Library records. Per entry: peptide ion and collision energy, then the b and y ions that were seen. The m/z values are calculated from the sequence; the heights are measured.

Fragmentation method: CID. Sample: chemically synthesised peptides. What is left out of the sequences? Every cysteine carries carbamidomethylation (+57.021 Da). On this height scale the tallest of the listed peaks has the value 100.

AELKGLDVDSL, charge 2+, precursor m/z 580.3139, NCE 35
[201.087,16.7] b2
[219.134,22.5] y2
[250.147,0.1] b5^2
[314.171,9.0] b3
[334.161,21.1] y3
[364.203,0.3] b7^2
[413.737,3.0] b8^2
[433.229,8.5] y4
[442.266,7.4] b4
[471.251,15.3] b9^2
[480.274,9.5] y9^2
[499.287,2.3] b5
[514.767,100.0] b10^2
[544.795,4.3] y10^2
[548.256,44.1] y5
[612.372,50.2] b6
[661.340,1.3] y6
[718.362,14.7] y7
[727.398,32.9] b7
[826.467,68.7] b8
[846.457,12.5] y8
[941.494,55.4] b9
[959.541,26.9] y9
[1028.526,22.3] b10
[1088.583,0.1] y10

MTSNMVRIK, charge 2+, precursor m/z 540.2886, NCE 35
[233.095,25.5] b2
[258.187,1.7] y4^2
[260.197,12.1] y2
[320.127,1.5] b3
[380.729,5.9] y6^2
[410.694,13.6] b7^2
[416.298,51.6] y3
[424.245,91.6] y7^2
[434.170,11.2] b4
[467.236,4.7] b8^2
[474.768,93.3] y8^2
[515.366,63.1] y4
[565.211,14.1] b5
[646.407,29.9] y5
[664.279,7.6] b6
[760.450,34.9] y6
[820.380,33.7] b7
[847.482,100.0] y7
[933.464,43.8] b8
[948.530,21.2] y8

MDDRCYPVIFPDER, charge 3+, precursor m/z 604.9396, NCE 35
[175.119,0.7] y1
[247.075,2.4] b2
[258.624,6.8] y4^2
[259.605,0.1] b4^2
[304.162,16.9] y2
[332.158,16.7] y5^2
[362.102,0.6] b3
[388.701,11.0] y6^2
[419.188,3.5] y3
[421.152,4.8] b6^2
[438.235,0.7] y7^2
[469.678,24.3] b7^2
[486.761,35.0] y8^2
[516.241,88.5] y4
[518.203,3.7] b4
[519.213,60.7] b8^2
[568.293,4.6] y9^2
[575.755,100.0] b9^2
[649.289,58.0] b10^2
[663.310,91.8] y5
[678.233,0.9] b5
[697.815,1.5] b11^2
[755.329,8.1] b12^2
[776.394,73.9] y6
[783.872,1.8] y12^2
[819.850,1.3] b13^2
[841.297,26.3] b6
[841.386,26.3] y13^2
[875.462,8.0] y7
[938.349,0.5] b7
[972.515,7.2] y8
[1037.418,19.7] b8
[1135.578,0.2] y9
[1150.502,12.0] b9
[1297.570,2.3] b10
[1394.623,0.1] b11

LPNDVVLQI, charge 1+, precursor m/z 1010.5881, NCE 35
[325.187,1.2] b3
[373.245,1.1] y3
[440.214,10.9] b4
[472.313,0.7] y4
[539.282,21.8] b5
[571.381,1.0] y5
[638.351,68.4] b6
[686.408,0.7] y6
[751.435,40.8] b7
[800.451,1.8] y7
[879.493,100.0] b8
[897.504,9.6] y8

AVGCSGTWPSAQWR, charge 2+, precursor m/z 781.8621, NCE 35
[228.134,0.2] b3
[361.198,5.0] y2
[388.165,2.2] b4
[475.197,1.6] b5
[489.257,9.3] y3
[516.257,0.6] y8^2
[532.218,2.1] b6
[560.294,4.5] y4
[588.283,1.2] y10^2
[633.266,6.9] b7
[647.326,3.9] y5
[668.299,4.7] y11^2
[696.809,24.5] y12^2
[744.379,100.0] y6
[746.344,10.4] y13^2
[819.345,22.3] b8
[916.398,1.4] b9
[930.458,23.7] y7
[1003.430,1.6] b10
[1031.506,4.6] y8
[1074.467,4.5] b11
[1088.527,9.1] y9
[1175.559,8.2] y10
[1202.526,3.5] b12
[1335.590,0.6] y11
[1388.605,3.4] b13
[1392.611,1.0] y12

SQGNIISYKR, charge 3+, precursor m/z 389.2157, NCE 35
[152.111,0.1] y2^2
[175.119,0.4] y1
[216.098,9.6] b2
[233.642,0.2] y3^2
[273.119,0.3] b3
[277.158,1.6] y4^2
[303.214,0.2] y2
[333.700,1.2] y5^2
[390.242,0.1] y6^2
[447.264,2.1] y7^2
[466.277,0.7] y3
[475.775,100.0] y8^2
[496.264,0.1] b9^2
[500.246,1.4] b5
[539.804,2.0] y9^2
[553.309,3.8] y4
[613.330,0.1] b6
[666.393,0.7] y5
[700.362,0.1] b7
[779.477,0.1] y6
[863.426,0.1] b8

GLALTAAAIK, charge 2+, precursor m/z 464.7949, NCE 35
[147.113,5.0] y1
[171.113,20.1] b2
[242.150,27.4] b3
[260.197,4.8] y2
[331.234,8.5] y3
[344.224,0.3] y7^2
[355.234,29.9] b4
[379.742,10.9] y8^2
[402.271,11.6] y4
[436.284,1.3] y9^2
[456.282,100.0] b5
[473.308,27.5] y5
[527.319,6.2] b6
[574.356,74.9] y6
[598.356,5.8] b7
[669.393,6.3] b8
[687.440,44.2] y7
[758.477,80.1] y8
[782.477,19.1] b9

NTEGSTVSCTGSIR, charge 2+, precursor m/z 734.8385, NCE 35
[216.098,2.6] b2
[288.203,4.1] y2
[345.140,3.3] b3
[375.235,5.4] y3
[402.162,3.0] b4
[432.257,12.3] y4
[440.221,0.5] y8^2
[489.194,3.2] b5
[533.304,13.3] y5
[534.261,2.8] y10^2
[562.772,3.6] y11^2
[590.242,3.3] b6
[627.293,22.0] y12^2
[677.817,8.2] y13^2
[689.310,17.1] b7
[693.335,19.8] y6
[776.342,5.1] b8
[780.367,100.0] y7
[879.435,24.6] y8
[936.373,2.6] b9
[980.483,19.7] y9
[1037.420,3.8] b10
[1067.515,8.6] y10
[1094.442,3.4] b11
[1124.536,27.7] y11
[1181.474,1.7] b12
[1253.579,11.3] y12
[1294.558,2.9] b13
[1354.627,0.1] y13